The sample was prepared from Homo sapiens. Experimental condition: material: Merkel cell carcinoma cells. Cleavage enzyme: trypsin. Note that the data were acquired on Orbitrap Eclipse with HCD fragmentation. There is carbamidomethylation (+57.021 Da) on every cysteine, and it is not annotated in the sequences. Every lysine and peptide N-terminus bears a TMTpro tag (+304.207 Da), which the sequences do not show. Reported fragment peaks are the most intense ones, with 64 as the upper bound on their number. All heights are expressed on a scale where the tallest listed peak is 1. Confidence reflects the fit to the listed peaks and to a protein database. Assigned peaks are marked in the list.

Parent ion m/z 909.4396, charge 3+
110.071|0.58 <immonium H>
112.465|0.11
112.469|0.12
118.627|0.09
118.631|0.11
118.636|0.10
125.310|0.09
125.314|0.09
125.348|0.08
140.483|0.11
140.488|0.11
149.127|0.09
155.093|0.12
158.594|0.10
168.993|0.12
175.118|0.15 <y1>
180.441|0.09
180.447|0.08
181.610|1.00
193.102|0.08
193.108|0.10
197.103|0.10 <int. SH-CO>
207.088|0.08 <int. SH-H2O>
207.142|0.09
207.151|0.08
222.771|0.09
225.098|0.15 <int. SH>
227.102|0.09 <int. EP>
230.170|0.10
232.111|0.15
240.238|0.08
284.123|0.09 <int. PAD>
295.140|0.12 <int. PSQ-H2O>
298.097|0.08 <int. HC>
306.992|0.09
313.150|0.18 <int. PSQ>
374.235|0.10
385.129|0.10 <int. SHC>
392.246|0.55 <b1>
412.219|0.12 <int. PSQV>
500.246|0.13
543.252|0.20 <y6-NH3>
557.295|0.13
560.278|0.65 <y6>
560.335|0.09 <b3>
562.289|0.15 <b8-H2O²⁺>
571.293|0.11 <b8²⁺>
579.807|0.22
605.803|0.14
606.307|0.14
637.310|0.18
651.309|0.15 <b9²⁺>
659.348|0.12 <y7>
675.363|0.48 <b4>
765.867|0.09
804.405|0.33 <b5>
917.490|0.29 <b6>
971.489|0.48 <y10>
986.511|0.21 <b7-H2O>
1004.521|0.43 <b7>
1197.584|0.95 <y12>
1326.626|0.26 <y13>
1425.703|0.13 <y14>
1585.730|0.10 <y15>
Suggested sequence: SPADELSHCVEPEPSQVPGGSSR
P(correct): 99%
Other contenders: -
Mods: only the fixed ones | Molecular formula: C107[13C]7H181N31[15N]2O42S | Mass error: +1.2 ppm | Share of listed intensity explained: 62% | Bonds covered: 14 of 22 | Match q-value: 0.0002 | Measured neutral mass: 2725.297 Da | Residues the ladder does not order: P2-A3, P12-E13, P14-Q16, P18-S22